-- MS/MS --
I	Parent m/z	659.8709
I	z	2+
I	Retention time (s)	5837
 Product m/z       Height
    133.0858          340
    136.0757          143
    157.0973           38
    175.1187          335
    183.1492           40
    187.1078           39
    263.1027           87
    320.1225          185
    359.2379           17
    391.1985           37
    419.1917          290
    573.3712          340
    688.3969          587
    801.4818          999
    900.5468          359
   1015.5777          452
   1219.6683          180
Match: VGFDVIDTLLAR
Assignment confidence: firm, 99%
PTMs: none | Chemical formula: C60H99N15O18 | Error: -1.5 ppm | Bond coverage: 9 of 11 | Residues whose order the peaks leave open: T8-L9, L10-A11
Ions assigned:
801.4818: y7
688.3969: y6
1015.5777: y9
900.5468: y8
573.3712: y5
175.1187: y1
419.1917: b4
320.1225: internal GFD
1219.6683: y11
263.1027: internal FD
157.0973: b2
391.1985: a4
359.2379: y3

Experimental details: Protease: trypsin. Acquisition instrument: Q Exactive.